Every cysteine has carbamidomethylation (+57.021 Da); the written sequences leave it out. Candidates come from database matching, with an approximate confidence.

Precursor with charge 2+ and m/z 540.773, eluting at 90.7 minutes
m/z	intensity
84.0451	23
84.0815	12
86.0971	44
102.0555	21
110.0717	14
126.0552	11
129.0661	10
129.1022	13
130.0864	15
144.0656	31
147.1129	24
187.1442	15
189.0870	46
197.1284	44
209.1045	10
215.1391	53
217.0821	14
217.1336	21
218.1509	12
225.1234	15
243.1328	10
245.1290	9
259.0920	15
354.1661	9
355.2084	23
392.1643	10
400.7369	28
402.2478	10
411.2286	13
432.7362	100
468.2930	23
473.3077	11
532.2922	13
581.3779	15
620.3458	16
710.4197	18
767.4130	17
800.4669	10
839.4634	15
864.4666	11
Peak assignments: {"y1": 147.1129, "y4": 473.3077, "y5": 620.3458, "y6": 767.4130, "y7": 864.4666, "y7(2+)": 432.7362, "b2": 217.0821, "y1-H2O": 129.1022, "y1-NH3": 130.0864, "y7-CH4SO": 800.4669, "y7-CH4SO(2+)": 400.7369, "a2": 189.0870, "internal-PFM[Oxidation]": 392.1643, "imm(Q-NH3)": 84.0451, "imm(K-NH3)": 84.0815}
Possible peptides:
1. DTPFM[Oxidation]VQVK: near certain, 99%
Modifications: oxidation on M5
Molecular formula: C48H77N11O15S
Theoretical neutral mass: 1079.5321 Da
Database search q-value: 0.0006
Measured neutral mass: 1079.531 Da
Order not shown by the fragments: D1-T2, V6-V8
Looks chimeric with: ELEELLHAK [z=2] - y2 218.1509, b2 243.1328, y3 355.2084, y4 468.2930, y5 581.3779, y6 710.4197, y7 839.4634

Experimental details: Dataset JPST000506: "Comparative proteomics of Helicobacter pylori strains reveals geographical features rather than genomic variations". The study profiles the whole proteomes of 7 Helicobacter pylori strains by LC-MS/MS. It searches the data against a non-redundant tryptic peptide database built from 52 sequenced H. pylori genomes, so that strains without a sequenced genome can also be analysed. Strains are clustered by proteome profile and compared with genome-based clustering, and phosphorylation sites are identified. Sample details: organism: Helicobacter pylori. Enzyme: trypsin.